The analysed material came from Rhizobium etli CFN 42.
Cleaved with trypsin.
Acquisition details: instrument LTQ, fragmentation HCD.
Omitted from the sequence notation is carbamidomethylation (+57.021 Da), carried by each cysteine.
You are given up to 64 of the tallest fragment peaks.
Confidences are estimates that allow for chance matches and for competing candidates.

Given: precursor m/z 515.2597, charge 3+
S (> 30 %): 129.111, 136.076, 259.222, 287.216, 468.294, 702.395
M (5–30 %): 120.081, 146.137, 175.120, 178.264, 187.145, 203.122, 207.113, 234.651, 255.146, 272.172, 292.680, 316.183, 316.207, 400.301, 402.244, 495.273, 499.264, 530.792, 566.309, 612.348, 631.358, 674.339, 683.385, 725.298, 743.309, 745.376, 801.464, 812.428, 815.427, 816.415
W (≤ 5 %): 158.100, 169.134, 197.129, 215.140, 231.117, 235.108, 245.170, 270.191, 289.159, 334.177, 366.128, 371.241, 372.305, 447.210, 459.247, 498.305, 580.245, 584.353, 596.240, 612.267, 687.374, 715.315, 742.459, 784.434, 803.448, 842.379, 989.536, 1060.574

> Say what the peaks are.
175.120: y1, 272.172: y2, 371.241: y3, 468.294: y4, 234.651: y4++, 631.358: y5, 316.183: y5++, 702.395: y6, 801.464: y7, 231.117: b2, 596.240: b5, 743.309: b6, 842.379: b7, 255.146: y2-NH3, 784.434: y7-NH3, 725.298: b6-H2O, 203.122: a2, 715.315: a6, 169.134: internal-PV-CO, 197.129: internal-PV, 207.113: internal-SF-CO, 235.108: internal-SF, 334.177: internal-SFV, 366.128: internal-YDS, 120.081: imm F, 136.076: imm Y

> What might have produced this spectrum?
MVYDSFVAYPVPR, probability 99%